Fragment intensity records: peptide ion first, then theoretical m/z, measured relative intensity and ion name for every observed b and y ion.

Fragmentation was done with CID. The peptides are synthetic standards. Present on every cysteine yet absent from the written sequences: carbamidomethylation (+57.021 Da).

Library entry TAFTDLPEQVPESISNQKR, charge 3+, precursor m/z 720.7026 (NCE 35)
  320.16; 50 b3
  421.21; 40 b4
  529.78; 90 y9 2+
  536.24; 70 b5
  579.32; 20 y10 2+
  632.35; 50 y5
  643.35; 20 y11 2+
  649.32; 170 b6
  707.87; 20 y12 2+
  756.39; 999 y13 2+
  812.94; 490 y14 2+
  870.45; 719 y15 2+
  920.97; 979 y16 2+
  994.51; 969 y17 2+
  1030.03; 10 y18 2+
  1058.56; 40 y9
  1102.54; 10 b10

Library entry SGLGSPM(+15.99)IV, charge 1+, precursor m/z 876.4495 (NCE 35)
  378.21; 10 y3
  475.26; 999 y4
  499.25; 10 b6
  562.29; 80 y5
  619.31; 70 y6
  646.29; 80 b7
  732.40; 140 y7
  759.37; 699 b8
  789.42; 20 y8

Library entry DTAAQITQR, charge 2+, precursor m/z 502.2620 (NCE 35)
  175.12; 160 y1
  217.08; 170 b2
  259.16; 20 y4 2+
  288.12; 300 b3
  303.18; 320 y2
  323.19; 60 y5 2+
  358.71; 20 y6 2+
  359.16; 500 b4
  394.22; 360 y7 2+
  404.23; 909 y3
  444.75; 240 y8 2+
  487.21; 360 b5
  517.31; 809 y4
  600.30; 549 b6
  645.37; 999 y5
  701.35; 240 b7
  716.40; 739 y6
  787.44; 529 y7
  829.41; 210 b8

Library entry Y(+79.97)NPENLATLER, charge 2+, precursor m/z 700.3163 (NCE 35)
  295.17; 10 y5 2+
  304.16; 80 y2
  358.08; 300 b2
  417.25; 130 y3
  455.13; 10 b3
  518.29; 290 y4
  521.78; 799 y9 2+
  578.80; 30 y10 2+
  584.18; 90 b4
  589.33; 380 y5
  811.30; 250 b6
  816.46; 200 y7
  882.34; 160 b7
  945.50; 40 y8
  983.39; 60 b8
  1042.55; 999 y9
  1096.47; 60 b9
  1225.51; 50 b10

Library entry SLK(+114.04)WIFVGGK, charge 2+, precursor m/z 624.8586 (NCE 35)
  201.12; 30 b2
  204.13; 10 y2
  261.16; 130 y3
  360.22; 90 y4
  443.26; 400 b3
  494.78; 20 b7 2+
  507.29; 260 y5
  524.80; 999 y8 2+
  581.34; 40 y9 2+
  620.38; 40 y6
  742.42; 140 b5
  806.46; 539 y7
  889.49; 50 b6
  988.56; 130 b7
  1045.58; 20 b8
  1048.59; 90 y8
  1102.60; 20 b9

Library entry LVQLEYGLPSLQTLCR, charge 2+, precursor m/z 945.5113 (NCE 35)
  335.15; 20 y2
  341.22; 10 b3
  454.30; 10 b4
  549.28; 40 y4
  583.34; 30 b5
  677.34; 60 y5
  746.41; 70 b6
  790.42; 20 y6
  803.43; 80 b7
  839.44; 50 y14 2+
  877.46; 20 y7
  888.97; 50 y15 2+
  916.51; 659 b8
  974.51; 999 y8
  1087.59; 80 y9
  1100.60; 10 b10
  1144.61; 240 y10
  1213.68; 30 b11
  1307.68; 140 y11
  1341.74; 30 b12
  1436.72; 40 y12
  1549.80; 20 y13
  1555.87; 20 b14
  1715.90; 10 b15

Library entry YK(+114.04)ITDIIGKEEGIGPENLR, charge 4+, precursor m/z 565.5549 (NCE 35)
  175.12; 20 y1
  288.20; 30 y2
  314.67; 599 y5 2+
  343.19; 999 y6 2+
  368.19; 10 b5 2+
  399.73; 30 y7 2+
  402.25; 150 y3
  406.21; 20 b2
  424.73; 110 b6 2+
  425.90; 20 b10 3+
  428.24; 40 y8 2+
  433.56; 10 y12 3+
  471.26; 170 y13 3+
  481.27; 230 b7 2+
  487.92; 40 b12 3+
  492.76; 30 y9 2+
  508.95; 60 y14 3+
  509.78; 40 b8 2+
  519.29; 50 b3
  525.62; 150 b13 3+
  531.29; 240 y4
  544.63; 739 b14 3+
  547.29; 200 y15 3+
  557.28; 70 y10 2+
  576.98; 10 b15 3+
  580.98; 10 y16 3+
  618.67; 30 y17 3+
  620.34; 30 b4
  621.33; 30 y11 2+
  628.34; 529 y5
  638.35; 30 b10 2+
  649.84; 430 y12 2+
  658.01; 20 b17 3+
  685.36; 380 y6
  695.70; 30 b18 3+
  699.38; 20 y18 3+
  702.87; 60 b11 2+
  706.38; 180 y13 2+
  731.38; 579 b12 2+
  735.37; 140 b5
  762.92; 20 y14 2+
  787.92; 819 b13 2+
  798.45; 20 y7
  816.44; 400 b14 2+
  848.45; 210 b6
  870.96; 20 y16 2+
  961.54; 50 b7